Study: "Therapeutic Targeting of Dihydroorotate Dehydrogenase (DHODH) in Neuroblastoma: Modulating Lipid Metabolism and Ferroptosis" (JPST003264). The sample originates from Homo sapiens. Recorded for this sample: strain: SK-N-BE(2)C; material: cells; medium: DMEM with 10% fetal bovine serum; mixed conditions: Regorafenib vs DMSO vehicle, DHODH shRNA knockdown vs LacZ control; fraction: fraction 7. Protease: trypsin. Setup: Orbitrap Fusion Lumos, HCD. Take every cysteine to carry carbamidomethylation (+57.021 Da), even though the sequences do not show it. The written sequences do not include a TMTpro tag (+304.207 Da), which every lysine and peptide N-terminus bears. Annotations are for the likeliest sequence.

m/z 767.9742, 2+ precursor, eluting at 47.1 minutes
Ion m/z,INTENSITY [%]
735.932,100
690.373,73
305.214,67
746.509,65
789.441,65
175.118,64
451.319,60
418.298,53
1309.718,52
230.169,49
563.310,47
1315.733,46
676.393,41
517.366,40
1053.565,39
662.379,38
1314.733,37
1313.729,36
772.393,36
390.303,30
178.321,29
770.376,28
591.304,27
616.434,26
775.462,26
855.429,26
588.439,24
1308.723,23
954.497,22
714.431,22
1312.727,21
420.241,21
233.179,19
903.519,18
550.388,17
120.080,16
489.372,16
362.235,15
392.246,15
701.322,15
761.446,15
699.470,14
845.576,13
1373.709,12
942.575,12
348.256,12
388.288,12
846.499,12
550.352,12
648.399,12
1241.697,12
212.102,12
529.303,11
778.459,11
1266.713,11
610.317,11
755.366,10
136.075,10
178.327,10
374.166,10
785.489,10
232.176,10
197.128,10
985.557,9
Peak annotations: 305.214 tag ion, 392.246 a1, 420.241 b1, 451.319 y1, 550.388 y2, 563.310 a3, 591.304 b3, 662.379 a4, 690.373 b4, 746.509 y4, 761.446 a5, 789.441 b5, 845.576 y5, 985.557 b7
First choice: DNGVVPVVK
Probability correct: 99%
Mods: only the fixed ones | Elemental formula: C57[13C]14H121N13[15N]4O19 | Bonds covered: 6 of 8 | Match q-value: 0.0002 | Protein's organism: Homo sapiens | Residues the ladder does not order: N2-G3, P6-V7